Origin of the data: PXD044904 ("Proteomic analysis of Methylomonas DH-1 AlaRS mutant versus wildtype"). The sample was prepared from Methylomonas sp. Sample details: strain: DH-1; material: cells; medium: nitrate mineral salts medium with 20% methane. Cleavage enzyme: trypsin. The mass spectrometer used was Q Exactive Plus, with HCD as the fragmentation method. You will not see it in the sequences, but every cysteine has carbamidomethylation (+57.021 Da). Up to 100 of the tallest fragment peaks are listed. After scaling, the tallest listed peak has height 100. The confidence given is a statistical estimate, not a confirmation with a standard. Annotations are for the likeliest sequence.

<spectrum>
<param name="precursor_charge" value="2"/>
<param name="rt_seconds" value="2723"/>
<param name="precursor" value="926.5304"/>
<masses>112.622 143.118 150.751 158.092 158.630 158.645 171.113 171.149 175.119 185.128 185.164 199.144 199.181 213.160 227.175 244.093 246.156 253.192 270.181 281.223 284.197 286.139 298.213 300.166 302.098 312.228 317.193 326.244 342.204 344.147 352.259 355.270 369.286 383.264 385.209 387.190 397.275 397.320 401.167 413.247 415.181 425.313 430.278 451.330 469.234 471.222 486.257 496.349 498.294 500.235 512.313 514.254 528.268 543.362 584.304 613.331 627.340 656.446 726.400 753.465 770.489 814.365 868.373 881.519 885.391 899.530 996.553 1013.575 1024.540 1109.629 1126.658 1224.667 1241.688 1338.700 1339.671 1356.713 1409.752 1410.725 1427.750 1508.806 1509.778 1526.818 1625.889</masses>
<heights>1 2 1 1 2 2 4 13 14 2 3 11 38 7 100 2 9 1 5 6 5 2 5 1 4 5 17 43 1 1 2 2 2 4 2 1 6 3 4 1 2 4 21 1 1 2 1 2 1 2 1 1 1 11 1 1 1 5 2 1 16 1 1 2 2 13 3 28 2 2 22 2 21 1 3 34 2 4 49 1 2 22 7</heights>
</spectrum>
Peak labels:
b2+ 227.18
y13+ 1427.75
b3+ 326.24
a2+ 199.18
y12+ 1356.71
y9+ 1013.58
y10+ 1126.66
y14+ 1526.82
y4+ 430.28
y11+ 1241.69
y3+ 317.19
y7+ 770.49
y1+ 175.12
int VV-CO 171.15
y8+ 899.53
int VV 199.14
y5+ 543.36
y2+ 246.16
y15+ 1625.89
int LV 213.16
y6+ 656.45
int ILA 298.21
int LVV 312.23
int VVA 270.18
int ADD 302.10
int VADD 401.17
int LVVA 383.26
b4+ 425.31
int VA 171.11
y13-NH3+ 1410.73
int LV-CO 185.16
y9-NH3+ 996.55
a4+ 397.32
int VAD 286.14
int ADDL 415.18
y13-H2O+ 1409.75
y11-NH3+ 1224.67
int VVAD 385.21
int VA-CO 143.12
b5+ 496.35
y10-NH3+ 1109.63
y8-H2O+ 881.52
b7+ 726.40
int NE 244.09
int LA 185.13
int LNEN 471.22
int DDL 344.15
y7-NH3+ 753.47
y3-NH3+ 300.17
y4-NH3+ 413.25
y1-NH3+ 158.09
y12-H2O+ 1338.70
y14-H2O+ 1508.81
Matches:
1) LLVVADDLNENLILAAR (prob. 99%)
Modifications: none; Molecular formula: C82H142N22O26; Calculated mass: 1851.0466 Da; Precursor mass error: -0.2 ppm; Bonds covered: 15 of 16; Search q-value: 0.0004; Observed mass: 1851.046 Da; Residues whose order the peaks leave open: none